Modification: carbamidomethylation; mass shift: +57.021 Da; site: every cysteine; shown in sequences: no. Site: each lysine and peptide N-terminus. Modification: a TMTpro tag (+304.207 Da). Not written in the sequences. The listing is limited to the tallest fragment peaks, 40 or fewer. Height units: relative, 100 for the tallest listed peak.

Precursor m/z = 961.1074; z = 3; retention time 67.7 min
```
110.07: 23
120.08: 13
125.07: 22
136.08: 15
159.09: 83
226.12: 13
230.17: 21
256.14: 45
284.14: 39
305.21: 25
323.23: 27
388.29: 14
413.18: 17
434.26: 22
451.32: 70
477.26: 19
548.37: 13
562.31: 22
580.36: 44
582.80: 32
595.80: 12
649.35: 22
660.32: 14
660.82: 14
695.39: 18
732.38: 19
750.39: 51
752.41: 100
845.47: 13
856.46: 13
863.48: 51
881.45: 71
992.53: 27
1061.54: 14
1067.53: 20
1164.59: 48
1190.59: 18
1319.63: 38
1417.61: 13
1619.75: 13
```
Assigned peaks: 451.32 (y1 +K); 580.36 (y2 +E); 695.39 (y3 +D); 752.41 (y4 +G); 881.45 (y5 +E); 1067.53 (y6 +W); 1164.59 (y7 +P); 582.80 (y7++); 434.26 (b1 +E); 649.35 (b3 +QS); 750.39 (b4 +T); 863.48 (b5 +L); 992.53 (b6 +E); 1417.61 (b9 +S(ph)EE); 732.38 (b4-H2O); 845.47 (b5-H2O); 1061.54 (b7-H3PO4); 1190.59 (b8-H3PO4); 1319.63 (b9-H3PO4); 1619.75 (b11-H3PO4); 256.14 (internal PW-CO); 284.14 (internal PW); 413.18 (internal PWE); 159.09 (imm W); 305.21 (tag ion)
Candidates, best first: {"EQSTLES(ph)EEWNPWEGDEK": "99%"}
Chemical formula: C110[13C]14H184N25[15N]4O47P
Calculated monoisotopic mass: 2880.2988 Da
Precursor mass error: +0.5 ppm
Bond coverage: 13 of 17
Species: Homo sapiens
Measured neutral mass: 2880.300 Da
Residues the ladder does not order: Q2-S3, S7-E9, W10-N11

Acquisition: The material is from Homo sapiens. Experimental condition: strain: HEC-50B; material: cells; time: 12 days culture; extract: phosphopeptides (Fe-NTA enrichment); mixed conditions: wild type and MAPK14 knockout, 2D monolayer and 3D spheroid; fraction: 4. Digestion enzyme: trypsin. Acquisition details: instrument Orbitrap Exploris 480, fragmentation HCD.